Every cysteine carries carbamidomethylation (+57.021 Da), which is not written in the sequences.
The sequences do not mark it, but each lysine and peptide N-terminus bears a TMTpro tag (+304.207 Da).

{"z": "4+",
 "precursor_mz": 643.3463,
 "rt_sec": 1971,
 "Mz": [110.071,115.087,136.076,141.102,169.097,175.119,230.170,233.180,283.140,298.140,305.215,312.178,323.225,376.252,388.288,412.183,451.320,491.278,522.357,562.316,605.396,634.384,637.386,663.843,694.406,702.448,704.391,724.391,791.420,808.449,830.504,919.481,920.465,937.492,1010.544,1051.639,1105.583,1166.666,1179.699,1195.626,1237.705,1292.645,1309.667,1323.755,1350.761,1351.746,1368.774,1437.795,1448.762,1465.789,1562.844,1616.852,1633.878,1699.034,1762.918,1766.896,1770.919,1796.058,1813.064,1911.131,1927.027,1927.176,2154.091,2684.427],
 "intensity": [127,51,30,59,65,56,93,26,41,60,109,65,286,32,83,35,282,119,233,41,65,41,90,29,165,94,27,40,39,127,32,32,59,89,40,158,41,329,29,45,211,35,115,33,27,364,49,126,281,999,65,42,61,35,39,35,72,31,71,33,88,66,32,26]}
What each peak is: y1 +K = 451.320, y2 +A = 522.357, y3 +D = 637.386, y4 +G = 694.406, y5 +N = 808.449, y6 +E = 937.492, y8 +PA = 1105.583, b1 +A = 376.252, b2 +D = 491.278, b3 +A = 562.316, b5 +GK = 1051.639, b6 +D = 1166.666, b7 +A = 1237.705, b8 +N = 1351.746, b9 +N = 1465.789, b10 +P = 1562.844, b11 +A = 1633.878, b12 +E = 1762.918, y5-17 = 791.420, y6-18 = 919.481, y6-17 = 920.465, b9-17 = 1448.762, b9-18(2+) = 724.391, b11-17 = 1616.852, a8 = 1323.755, a9 = 1437.795, PA-28 internal = 141.102, PA internal = 169.097, NPA internal = 283.140, PAE internal = 298.140, NPAE internal = 412.183, cleaved tag = 305.215
Match: ADAGKDANNPAENGDAK (prob. 0.99)
Mods: only the fixed ones
Molecular formula: C89[13C]21H179N25[15N]6O38
Monoisotopic mass: 2569.3554 Da
Mass error: +0.3 ppm
Intensity explained: 70%
Backbone bonds with an ion: 15 of 16
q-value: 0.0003
Measured neutral mass: 2569.356 Da
Residues whose order the peaks leave open: G4-K5

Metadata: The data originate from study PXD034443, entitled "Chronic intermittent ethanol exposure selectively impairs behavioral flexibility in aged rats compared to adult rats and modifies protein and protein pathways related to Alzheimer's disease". The sample was obtained from Rattus norvegicus. The sample: material: hippocampus; time: young adult (8 weeks old at start); tmt mix: ethanol gavage and water gavage rats; fraction: 19. The protein sample was treated with trypsin for digestion. The instrument in this experiment was Q Exactive HF.